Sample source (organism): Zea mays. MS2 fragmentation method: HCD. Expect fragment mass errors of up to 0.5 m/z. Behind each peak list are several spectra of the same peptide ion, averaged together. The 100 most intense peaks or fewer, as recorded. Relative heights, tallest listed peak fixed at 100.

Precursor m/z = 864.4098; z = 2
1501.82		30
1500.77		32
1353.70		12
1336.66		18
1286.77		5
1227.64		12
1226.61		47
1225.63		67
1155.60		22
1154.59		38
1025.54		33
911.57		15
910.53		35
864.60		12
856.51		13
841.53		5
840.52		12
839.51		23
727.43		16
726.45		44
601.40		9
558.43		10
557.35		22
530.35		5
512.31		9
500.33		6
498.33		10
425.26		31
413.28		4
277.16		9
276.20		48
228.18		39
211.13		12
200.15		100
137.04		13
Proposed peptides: {"QVFQAEDALTEAYDK": "near certain"}
Peak identities: 425.26 y3, 726.45 y6, 839.51 y7, 910.53 y8, 1025.54 y9, 1154.59 y10, 1225.63 y11, 1353.70 y12, 1500.77 y13, 228.18 b2, 1336.66 y12-NH3, 211.13 b2-NH3, 557.35 b5-NH3, 1286.77 b12-NH3, 200.15 a2, 558.43 b5-NH3 M+1, 727.43 y6 M+1, 840.52 y7 M+1, 911.57 y8 M+1, 1155.60 y10 M+1, 1226.61 y11 M+1, 1501.82 y13 M+1